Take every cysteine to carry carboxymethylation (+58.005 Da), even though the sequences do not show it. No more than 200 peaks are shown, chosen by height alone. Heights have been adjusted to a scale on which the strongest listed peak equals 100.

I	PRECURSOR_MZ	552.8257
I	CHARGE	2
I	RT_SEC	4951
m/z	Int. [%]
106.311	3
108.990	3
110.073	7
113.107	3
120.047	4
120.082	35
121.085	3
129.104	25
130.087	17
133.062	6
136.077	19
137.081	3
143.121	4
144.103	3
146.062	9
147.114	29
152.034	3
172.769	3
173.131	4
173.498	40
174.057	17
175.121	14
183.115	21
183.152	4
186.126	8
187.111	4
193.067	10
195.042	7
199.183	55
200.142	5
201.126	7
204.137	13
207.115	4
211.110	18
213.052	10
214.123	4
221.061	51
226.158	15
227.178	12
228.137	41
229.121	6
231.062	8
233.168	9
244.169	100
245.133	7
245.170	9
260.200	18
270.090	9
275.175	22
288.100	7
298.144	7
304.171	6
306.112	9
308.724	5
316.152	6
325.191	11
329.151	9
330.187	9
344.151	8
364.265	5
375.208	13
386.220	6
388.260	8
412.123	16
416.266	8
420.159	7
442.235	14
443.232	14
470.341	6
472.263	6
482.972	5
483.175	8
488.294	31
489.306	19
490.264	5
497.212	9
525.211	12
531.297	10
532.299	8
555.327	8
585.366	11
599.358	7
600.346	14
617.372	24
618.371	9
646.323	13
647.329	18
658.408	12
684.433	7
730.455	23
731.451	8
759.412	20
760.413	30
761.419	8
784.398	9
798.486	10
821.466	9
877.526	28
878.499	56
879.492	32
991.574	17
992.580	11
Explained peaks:
m/z 147.114: y1
m/z 204.137: y2
m/z 275.175: y3
m/z 388.260: y4
m/z 489.306: y5
m/z 617.372: y6
m/z 730.455: y7
m/z 877.526: y8
m/z 991.574: y9
m/z 228.137: b2
m/z 375.208: b3
m/z 488.294: b4
m/z 129.104: y1-H2O
m/z 130.087: y1-NH3
m/z 186.126: y2-H2O
m/z 187.111: y2-NH3
m/z 599.358: y6-H2O
m/z 600.346: y6-NH3
m/z 211.110: b2-NH3
m/z 200.142: a2
m/z 120.082: imm. F
m/z 121.085: imm. F isotope
m/z 618.371: y6 isotope
m/z 992.580: y9 isotope
Peptide call: LNFLQTIAGK, firm, 99%
PTMs: none
Monoisotopic mass: 1103.6339 Da
Bonds covered: 9 of 9

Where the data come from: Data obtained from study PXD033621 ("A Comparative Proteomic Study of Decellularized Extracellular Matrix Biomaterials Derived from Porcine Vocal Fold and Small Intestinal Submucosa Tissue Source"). The sample comes from Sus scrofa. Recorded for this sample: material: small intestinal submucosa; treatment: decellularized (commercial). The digestion used trypsin. Analysis was carried out on Orbitrap Fusion.